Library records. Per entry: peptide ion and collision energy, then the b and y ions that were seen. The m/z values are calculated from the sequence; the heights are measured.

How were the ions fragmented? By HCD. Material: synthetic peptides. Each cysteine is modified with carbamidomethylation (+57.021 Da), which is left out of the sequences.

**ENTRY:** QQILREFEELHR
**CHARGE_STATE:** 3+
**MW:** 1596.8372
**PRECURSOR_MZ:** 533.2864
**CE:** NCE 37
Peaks
156.593 : 3 "y2++",
175.119 : 82 "y1",
213.135 : 4 "y3++",
257.124 : 6 "b2",
312.178 : 23 "y2",
425.262 : 40 "y3",
554.305 : 49 "y4",
558.283 : 33 "y8++",
614.825 : 84 "y9++",
671.367 : 100 "y10++",
683.347 : 30 "y5",
735.397 : 22 "y11++",
830.416 : 14 "y6",
959.458 : 14 "y7"

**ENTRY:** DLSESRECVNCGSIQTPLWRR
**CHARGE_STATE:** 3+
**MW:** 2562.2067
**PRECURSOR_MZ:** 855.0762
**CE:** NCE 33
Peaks
175.119 : 100 "y1",
229.118 : 35 "b2",
364.222 : 25 "y5++",
414.746 : 9 "y6++",
535.317 : 10 "y8++",
607.344 : 11 "y10++",
688.326 : 11 "b6",
727.436 : 21 "y5",
744.380 : 16 "y12++",
828.484 : 13 "y6",
873.930 : 13 "y14++",
938.451 : 21 "y15++",
956.542 : 13 "y7",
1076.468 : 13 "b9",
1195.055 : 14 "b20++"

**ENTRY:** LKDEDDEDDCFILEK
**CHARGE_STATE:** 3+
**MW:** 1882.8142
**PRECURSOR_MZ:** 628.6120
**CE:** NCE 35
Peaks
147.113 : 62 "y1",
242.186 : 24 "b2",
276.155 : 57 "y2",
357.213 : 14 "b3",
358.659 : 5 "b6++",
389.239 : 100 "y3",
405.215 : 3 "y6++",
486.256 : 13 "b4",
502.324 : 58 "y4",
601.283 : 24 "b5",
649.392 : 65 "y5",
716.310 : 42 "b6",
809.423 : 33 "y6",
845.352 : 10 "b7",
924.450 : 23 "y7",
960.379 : 16 "b8",
1039.476 : 22 "y8",
1075.406 : 13 "b9",
1235.437 : 6 "b10",
1382.505 : 7 "b11"

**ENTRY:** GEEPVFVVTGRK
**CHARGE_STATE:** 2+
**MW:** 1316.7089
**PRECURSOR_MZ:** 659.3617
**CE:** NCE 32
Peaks
147.113 : 1 "y1",
187.071 : 47 "b2",
303.214 : 1 "y2",
316.114 : 13 "b3",
330.214 : 1 "y6++",
360.235 : 9 "y3",
403.748 : 12 "y7++",
413.167 : 7 "b4",
453.282 : 4 "y8++",
461.283 : 27 "y4",
501.808 : 100 "y9++",
512.235 : 7 "b5",
560.352 : 55 "y5",
566.330 : 9 "y10++",
659.420 : 38 "y6",
758.372 : 5 "b7",
806.488 : 82 "y7",
905.557 : 18 "y8",
1002.609 : 65 "y9",
1131.652 : 6 "y10",
1171.611 : 1 "b11"

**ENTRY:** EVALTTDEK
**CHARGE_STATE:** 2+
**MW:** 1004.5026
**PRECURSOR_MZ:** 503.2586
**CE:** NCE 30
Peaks
147.113 : 16 "y1",
229.118 : 16 "b2",
276.155 : 18 "y2",
300.155 : 6 "b3",
353.685 : 4 "y6++",
391.182 : 9 "y3",
438.737 : 3 "y8++",
492.230 : 28 "y4",
593.278 : 100 "y5",
706.362 : 27 "y6",
730.362 : 5 "b7",
777.399 : 80 "y7"

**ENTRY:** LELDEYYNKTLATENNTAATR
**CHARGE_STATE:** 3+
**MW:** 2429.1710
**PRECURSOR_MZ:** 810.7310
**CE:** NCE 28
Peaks
175.119 : 8 "y1",
243.134 : 100 "b2",
276.167 : 6 "y2",
347.204 : 12 "y3",
356.218 : 8 "b3",
418.241 : 16 "y4",
471.245 : 10 "b4",
489.236 : 8 "y9++",
519.289 : 19 "y5",
524.755 : 2 "y10++",
581.297 : 2 "y11++",
600.288 : 6 "b5",
633.331 : 19 "y6",
635.304 : 5 "b10++",
695.868 : 6 "y13++",
727.364 : 2 "b12++",
747.374 : 50 "y7",
752.889 : 9 "y14++",
763.351 : 5 "b6",
777.888 : 2 "b13++",
834.421 : 18 "y15++",
876.417 : 27 "y8",
915.953 : 21 "y16++",
926.414 : 4 "b7",
977.465 : 45 "y9",
980.474 : 17 "y17++",
1037.987 : 28 "y18++",
1048.502 : 43 "y10",
1094.529 : 48 "y19++",
1159.051 : 8 "y20++",
1161.586 : 13 "y11",
1168.552 : 3 "b9",
1262.634 : 15 "y12",
1269.600 : 8 "b10",
1382.684 : 4 "b11",
1390.729 : 3 "y13",
1453.721 : 5 "b12",
1504.771 : 2 "y14",
1554.769 : 2 "b13"

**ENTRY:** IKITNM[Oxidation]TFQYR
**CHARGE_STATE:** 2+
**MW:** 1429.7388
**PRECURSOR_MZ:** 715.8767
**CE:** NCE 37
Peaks
175.119 : 59 "y1",
242.186 : 100 "b2",
338.182 : 23 "y2",
355.270 : 58 "b3",
431.200 : 9 "y6++",
456.318 : 5 "b4",
466.241 : 25 "y3",
488.221 : 3 "y7++",
570.361 : 2 "b5",
613.309 : 59 "y4",
659.335 : 18 "y10++",
714.357 : 60 "y5",
861.392 : 20 "y6",
975.435 : 24 "y7",
1076.483 : 65 "y8",
1189.567 : 40 "y9"

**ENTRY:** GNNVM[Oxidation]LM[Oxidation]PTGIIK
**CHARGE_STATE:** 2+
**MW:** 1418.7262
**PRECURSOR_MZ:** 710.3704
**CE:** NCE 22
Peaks
147.113 : 17 "y1",
172.072 : 8 "b2",
260.197 : 23 "y2",
286.115 : 24 "b3",
373.281 : 3 "y3",
385.183 : 37 "b4",
430.302 : 11 "y4",
444.765 : 1 "y8++",
518.282 : 8 "y9++",
531.350 : 2 "y5",
532.218 : 17 "b5",
567.817 : 16 "y10++",
624.838 : 33 "y11++",
628.403 : 100 "y6",
645.302 : 16 "b6",
681.860 : 3 "y12++",
775.438 : 35 "y7",
792.338 : 34 "b7",
888.522 : 34 "y8",
990.438 : 3 "b9",
1035.558 : 68 "y9",
1047.460 : 1 "b10",
1134.626 : 14 "y10",
1160.544 : 8 "b11",
1248.669 : 2 "y11",
1273.628 : 8 "b12"

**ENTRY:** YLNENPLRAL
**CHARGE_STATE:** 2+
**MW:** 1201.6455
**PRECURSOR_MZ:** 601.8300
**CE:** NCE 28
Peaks
132.102 : 3 "y1",
203.139 : 3 "y2",
277.155 : 25 "b2",
285.192 : 1 "y5++",
342.214 : 1 "y6++",
359.240 : 9 "y3",
391.198 : 11 "b3",
463.756 : 4 "y8++",
472.324 : 3 "y4",
500.764 : 4 "b8++",
520.240 : 5 "b4",
536.283 : 3 "b9++",
569.377 : 68 "y5",
634.283 : 6 "b5",
683.420 : 41 "y6",
812.462 : 27 "y7",
926.505 : 100 "y8",
1000.521 : 3 "b8",
1039.589 : 9 "y9",
1071.558 : 2 "b9"

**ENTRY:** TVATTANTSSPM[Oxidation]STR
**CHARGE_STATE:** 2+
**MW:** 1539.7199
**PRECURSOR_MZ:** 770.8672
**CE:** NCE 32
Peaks
175.119 : 10 "y1",
201.123 : 84 "b2",
272.160 : 44 "b3",
373.208 : 21 "b4",
607.287 : 47 "y5",
635.291 : 7 "y12++",
694.319 : 38 "y6",
760.384 : 7 "b8",
781.351 : 63 "y7",
882.399 : 43 "y8",
996.441 : 100 "y9",
1067.479 : 69 "y10",
1168.526 : 51 "y11",
1269.574 : 32 "y12",
1340.611 : 33 "y13"

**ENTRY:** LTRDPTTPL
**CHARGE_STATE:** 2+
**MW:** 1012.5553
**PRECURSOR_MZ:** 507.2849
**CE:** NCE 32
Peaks
132.102 : 1 "y1",
215.139 : 1 "b2",
229.155 : 100 "y2",
243.637 : 1 "b4++",
330.202 : 4 "y3",
371.240 : 2 "b3",
393.211 : 1 "b7++",
486.267 : 12 "b4",
583.320 : 1 "b5",
684.367 : 8 "b6",
785.415 : 35 "b7",
799.431 : 1 "y7",
900.479 : 1 "y8"

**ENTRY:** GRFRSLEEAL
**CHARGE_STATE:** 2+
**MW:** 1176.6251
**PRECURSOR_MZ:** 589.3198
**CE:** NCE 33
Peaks
132.102 : 39 "y1",
203.139 : 36 "y2",
214.130 : 10 "b2",
302.669 : 8 "b5++",
332.182 : 3 "y3",
359.211 : 9 "b6++",
423.733 : 60 "b7++",
488.254 : 100 "b8++",
517.299 : 7 "b4",
523.773 : 36 "b9++",
574.308 : 10 "y5",
817.441 : 6 "y7",
964.510 : 33 "y8"

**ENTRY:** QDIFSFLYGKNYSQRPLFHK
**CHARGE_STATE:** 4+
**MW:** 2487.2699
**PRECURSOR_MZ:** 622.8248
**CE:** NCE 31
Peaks
147.113 : 32 "y1",
244.093 : 20 "b2",
284.172 : 11 "y2",
357.177 : 11 "b3",
431.240 : 6 "y3",
492.269 : 7 "y12+++",
546.623 : 20 "y13+++",
584.318 : 26 "y14+++",
633.341 : 30 "y15+++",
641.377 : 9 "y5",
645.341 : 24 "y10++",
662.351 : 100 "y16+++",
709.389 : 6 "y11++",
711.374 : 95 "y17+++",
737.899 : 76 "y12++",
749.069 : 16 "y18+++",
781.395 : 28 "b19+++",
787.411 : 19 "y19+++",
819.431 : 94 "y13++",
851.430 : 12 "b7",
875.973 : 28 "y14++",
949.507 : 17 "y15++",
993.023 : 17 "y16++"

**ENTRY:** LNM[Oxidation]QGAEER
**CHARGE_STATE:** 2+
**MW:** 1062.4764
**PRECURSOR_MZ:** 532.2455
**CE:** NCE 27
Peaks
175.119 : 9 "y1",
228.134 : 28 "b2",
304.162 : 25 "y2",
375.170 : 26 "b3",
418.682 : 80 "y7++",
433.204 : 19 "y3",
475.703 : 71 "y8++",
504.241 : 9 "y4",
561.263 : 100 "y5",
689.321 : 68 "y6",
836.357 : 56 "y7",
950.400 : 10 "y8"